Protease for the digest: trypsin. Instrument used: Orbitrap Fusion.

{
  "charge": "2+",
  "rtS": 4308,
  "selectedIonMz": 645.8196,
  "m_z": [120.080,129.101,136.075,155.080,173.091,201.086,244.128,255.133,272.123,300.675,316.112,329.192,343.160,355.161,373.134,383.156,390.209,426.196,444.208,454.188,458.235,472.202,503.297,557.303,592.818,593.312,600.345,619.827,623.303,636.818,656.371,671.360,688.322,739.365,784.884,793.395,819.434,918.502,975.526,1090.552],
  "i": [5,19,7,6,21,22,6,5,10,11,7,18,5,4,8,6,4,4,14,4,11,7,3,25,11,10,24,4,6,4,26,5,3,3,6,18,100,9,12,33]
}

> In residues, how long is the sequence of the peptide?
Its length is 12 residues.

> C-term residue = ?
It is arginine (R).

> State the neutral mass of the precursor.
1289.625 Da. Working: subtract the proton mass 1.00728 from the m/z, then multiply by 2.

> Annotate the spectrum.
136.075 -> imm Y, 155.080 -> internal GP, 173.091 -> a2, 201.086 -> b2, 272.123 -> internal DGV, 316.112 -> b3, 329.192 -> y3, 373.134 -> b4, 444.208 -> a5, 454.188 -> b5-H2O, 458.235 -> y4, 472.202 -> b5, 557.303 -> y5, 636.818 -> precursor-H2O++, 656.371 -> y6, 819.434 -> y7, 918.502 -> y8, 975.526 -> y9, 1090.552 -> y10

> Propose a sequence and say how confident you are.
AEDGVYVVEGPR (high)

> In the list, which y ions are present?
y3, y4, y5, y6, y7, y8, y9 and y10.

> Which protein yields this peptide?
GTPase Obg (obgE, A0AA41FFP9, Enterocloster citroniae), residues 364 to 375.

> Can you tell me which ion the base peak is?
Ion y7 is the peak at m/z 819.434: the last 7 residues (YVVEGPR), charge 1+.